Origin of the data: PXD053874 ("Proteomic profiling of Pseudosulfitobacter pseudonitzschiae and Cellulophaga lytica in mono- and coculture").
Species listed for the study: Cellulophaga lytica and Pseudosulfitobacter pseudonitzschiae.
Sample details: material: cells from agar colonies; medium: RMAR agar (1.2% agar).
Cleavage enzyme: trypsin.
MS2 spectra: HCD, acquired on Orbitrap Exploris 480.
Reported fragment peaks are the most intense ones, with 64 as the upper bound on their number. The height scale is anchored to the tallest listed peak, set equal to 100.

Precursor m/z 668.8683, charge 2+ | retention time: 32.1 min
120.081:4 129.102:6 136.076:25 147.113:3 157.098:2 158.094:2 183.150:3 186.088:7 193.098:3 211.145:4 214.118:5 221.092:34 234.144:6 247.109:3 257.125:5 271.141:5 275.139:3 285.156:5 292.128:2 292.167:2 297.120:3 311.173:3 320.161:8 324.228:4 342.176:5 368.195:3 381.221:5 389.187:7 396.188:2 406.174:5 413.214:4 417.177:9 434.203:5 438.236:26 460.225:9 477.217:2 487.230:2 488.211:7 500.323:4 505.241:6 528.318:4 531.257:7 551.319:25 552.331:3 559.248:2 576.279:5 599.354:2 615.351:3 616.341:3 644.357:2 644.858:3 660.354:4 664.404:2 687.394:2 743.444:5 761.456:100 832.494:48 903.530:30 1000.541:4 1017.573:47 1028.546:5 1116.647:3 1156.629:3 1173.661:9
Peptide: YGVNAAPIIGFSK, 0.99
Modifications: none; Elemental formula: C63H97N15O17; Error: +2.5 ppm; Matched intensity: 86%; Bonds covered: 11 of 12; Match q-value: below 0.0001; Species: Cellulophaga lytica; Residues whose order the peaks leave open: G10-F11
Ions assigned: 120.081: Imm-F, 129.102: y1-H2O, 136.076: Imm-Y, 147.113: y1, 157.098: internal GV, 158.094: internal NA-CO, 183.150: internal PI-CO, 186.088: internal NA, 193.098: a2, 211.145: internal PI, 214.118: internal VN, 221.092: b2, 234.144: y2, 257.125: internal NAA, 271.141: internal GVN, 285.156: internal VNA, 292.128: internal GFS, 292.167: a3, 320.161: b3, 324.228: internal PII, 342.176: internal GVNA, 417.177: b4-NH3, 434.203: b4, 438.236: y4, 487.230: b5-H2O, 488.211: b5-NH3, 505.241: b5, 528.318: internal PIIGF, 551.319: y5, 559.248: b6-NH3, 576.279: b6, 615.351: internal PIIGFS, 660.354: precursor-NH3^2, 664.404: y6, 743.444: y7-H2O, 761.456: y7, 832.494: y8, 903.530: y9, 1000.541: y10-NH3, 1017.573: y10, 1116.647: y11, 1156.629: y12-NH3, 1173.661: y12